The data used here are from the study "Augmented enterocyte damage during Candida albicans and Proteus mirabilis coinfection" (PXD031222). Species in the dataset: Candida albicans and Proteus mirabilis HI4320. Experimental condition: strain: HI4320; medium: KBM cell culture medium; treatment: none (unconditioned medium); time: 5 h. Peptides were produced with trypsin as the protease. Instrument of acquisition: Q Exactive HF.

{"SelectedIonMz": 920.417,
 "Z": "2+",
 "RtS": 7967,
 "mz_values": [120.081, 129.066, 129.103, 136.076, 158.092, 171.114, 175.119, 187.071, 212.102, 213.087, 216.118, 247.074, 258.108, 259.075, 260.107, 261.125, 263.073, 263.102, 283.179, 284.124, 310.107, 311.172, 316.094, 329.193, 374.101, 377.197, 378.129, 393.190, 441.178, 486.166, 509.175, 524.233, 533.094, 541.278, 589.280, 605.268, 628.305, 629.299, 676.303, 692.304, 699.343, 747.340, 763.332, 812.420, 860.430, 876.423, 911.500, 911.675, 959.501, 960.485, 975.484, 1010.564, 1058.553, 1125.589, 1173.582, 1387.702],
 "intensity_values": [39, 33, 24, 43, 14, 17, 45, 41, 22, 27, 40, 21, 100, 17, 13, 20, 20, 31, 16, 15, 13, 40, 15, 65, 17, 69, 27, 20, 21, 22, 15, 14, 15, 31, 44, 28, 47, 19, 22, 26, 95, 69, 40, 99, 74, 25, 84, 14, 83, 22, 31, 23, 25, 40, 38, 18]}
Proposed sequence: AGEM(ox)DFDVVIASPDAMR
Confidence: 0.99
Alternative assignments: none close
PTMs: oxidation on M4; Bonds covered: 11 of 16; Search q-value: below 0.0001; Protein: Large ribosomal subunit protein uL1 (rplA, B4EYV2); Organism: Proteus mirabilis; Stretches of unproven order: A1-G2, M4-F6, P13-D14, A15-M16
Ions assigned: imm F (120.081) | b2 (129.066) | y1-NH3 (158.092) | y1 (175.119) | b3 (258.108) | internal-PDA (284.124) | y3 (377.197) | internal-DFD (378.129) | y5 (589.280) | y6 (676.303) | y7 (747.340) | y8 (860.430) | y9 (959.501) | y10 (1058.553) | y11 (1173.582)